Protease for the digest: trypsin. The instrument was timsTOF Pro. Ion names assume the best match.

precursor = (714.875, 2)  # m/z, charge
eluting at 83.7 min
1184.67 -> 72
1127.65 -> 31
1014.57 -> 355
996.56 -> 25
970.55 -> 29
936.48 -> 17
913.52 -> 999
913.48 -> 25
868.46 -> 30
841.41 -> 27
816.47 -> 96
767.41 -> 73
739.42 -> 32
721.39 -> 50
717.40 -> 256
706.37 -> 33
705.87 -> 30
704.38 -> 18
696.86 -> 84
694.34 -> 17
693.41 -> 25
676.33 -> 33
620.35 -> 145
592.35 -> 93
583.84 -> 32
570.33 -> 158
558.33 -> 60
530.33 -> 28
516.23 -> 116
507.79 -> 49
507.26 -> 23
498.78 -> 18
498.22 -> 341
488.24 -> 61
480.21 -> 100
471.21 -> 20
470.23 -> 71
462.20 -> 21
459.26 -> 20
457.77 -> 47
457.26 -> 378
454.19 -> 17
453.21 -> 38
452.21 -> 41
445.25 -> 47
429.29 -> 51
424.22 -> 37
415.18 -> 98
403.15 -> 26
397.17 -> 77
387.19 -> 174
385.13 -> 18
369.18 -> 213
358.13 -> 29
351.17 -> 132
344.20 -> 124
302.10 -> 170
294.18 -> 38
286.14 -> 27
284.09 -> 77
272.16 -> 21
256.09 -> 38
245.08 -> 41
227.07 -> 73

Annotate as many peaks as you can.
294.18 = y2 +FK | 570.33 = y4 +IY | 717.40 = y5 +F | 816.47 = y6 +V | 913.52 = y7 +P | 1014.57 = y8 +T | 507.79 = y8++ | 1127.65 = y9 +L | 1184.67 = y10 +G | 245.08 = b2 +ED | 302.10 = b3 +G | 415.18 = b4 +L | 516.23 = b5 +T | 996.56 = y8-H2O | 498.78 = y8-H2O++ | 583.84 = y10-H2O++ | 227.07 = b2-H2O | 284.09 = b3-H2O | 397.17 = b4-H2O | 498.22 = b5-H2O | 694.34 = b7-H2O | 841.41 = b8-H2O | 387.19 = a4 | 488.24 = a5 | 705.87 = precursor-H2O++ | 272.16 = internal-GLT | 286.14 = internal-DGL | 344.20 = internal-PVF | 424.22 = internal-FIY | 445.25 = internal-TPVF | 620.35 = internal-PVFIY | 767.41 = internal-PVFIYF | 706.37 = precursor-H2O++ M+1

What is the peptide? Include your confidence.
EDGLTPVFIYFK (0.99)

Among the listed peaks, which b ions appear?
b2, b3, b4 and b5.

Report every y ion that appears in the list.
y2, y4, y5, y6, y7, y8, y9 and y10.